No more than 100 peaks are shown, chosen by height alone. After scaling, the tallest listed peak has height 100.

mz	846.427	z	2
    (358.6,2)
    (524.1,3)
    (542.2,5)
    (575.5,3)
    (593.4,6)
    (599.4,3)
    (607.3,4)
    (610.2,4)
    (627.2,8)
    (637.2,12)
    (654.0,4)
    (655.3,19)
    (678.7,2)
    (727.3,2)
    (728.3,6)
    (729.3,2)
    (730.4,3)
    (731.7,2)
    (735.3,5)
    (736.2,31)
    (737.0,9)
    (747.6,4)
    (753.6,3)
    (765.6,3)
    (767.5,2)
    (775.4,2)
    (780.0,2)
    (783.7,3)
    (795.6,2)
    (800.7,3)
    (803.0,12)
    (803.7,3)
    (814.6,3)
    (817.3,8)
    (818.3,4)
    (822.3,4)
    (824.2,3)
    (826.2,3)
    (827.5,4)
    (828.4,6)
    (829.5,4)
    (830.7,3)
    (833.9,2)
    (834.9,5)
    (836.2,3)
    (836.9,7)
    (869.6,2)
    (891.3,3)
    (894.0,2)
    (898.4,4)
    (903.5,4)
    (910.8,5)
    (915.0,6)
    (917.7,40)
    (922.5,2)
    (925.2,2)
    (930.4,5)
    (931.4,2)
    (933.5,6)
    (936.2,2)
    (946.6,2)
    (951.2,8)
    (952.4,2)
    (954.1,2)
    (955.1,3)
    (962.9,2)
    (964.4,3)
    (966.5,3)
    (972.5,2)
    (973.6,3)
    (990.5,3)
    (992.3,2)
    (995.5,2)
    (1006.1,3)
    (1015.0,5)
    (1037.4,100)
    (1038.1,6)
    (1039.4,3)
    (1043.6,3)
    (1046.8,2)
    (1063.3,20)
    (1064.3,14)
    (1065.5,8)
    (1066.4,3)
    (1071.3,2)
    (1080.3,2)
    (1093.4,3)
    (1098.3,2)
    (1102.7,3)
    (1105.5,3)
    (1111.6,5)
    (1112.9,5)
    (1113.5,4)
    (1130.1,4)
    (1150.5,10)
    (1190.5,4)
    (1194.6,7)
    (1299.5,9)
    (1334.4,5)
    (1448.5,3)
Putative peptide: TGAYC(mmts)IPVLEQINPK, probability 99%
PTMs: methylthio (MMTS) blocking on C5
Elemental formula: C75H122N18O22S2
Cleavages seen: 7 of 14
Protein: RNA helicase (BEMITA_LOCUS11862, A0A9P0AFK0)
Protein's organism: Bemisia tabaci
Marked peaks:
524.1,b5-H2O
542.2,b5
627.2,a6
637.2,b6-H2O
655.3,b6
728.3,y6
729.3,y6 M+1
922.5,y8-H2O
964.4,b9
1037.4,y9
1093.4,b10
1150.5,y10
1299.5,y11
1334.4,b12
1448.5,b13

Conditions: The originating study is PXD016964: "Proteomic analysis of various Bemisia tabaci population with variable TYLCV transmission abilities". The sample was prepared from Bemisia tabaci. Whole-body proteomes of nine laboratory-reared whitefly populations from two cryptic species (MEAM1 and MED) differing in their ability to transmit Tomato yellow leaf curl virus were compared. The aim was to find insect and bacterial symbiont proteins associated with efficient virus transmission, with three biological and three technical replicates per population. The sample: material: whole adult insects; medium: cotton seedlings. Proteins were subjected to digestion with trypsin. Tandem mass spectra were obtained on LTQ Orbitrap Velos. Fragments were measured at unit resolution, so match them within 0.5 m/z.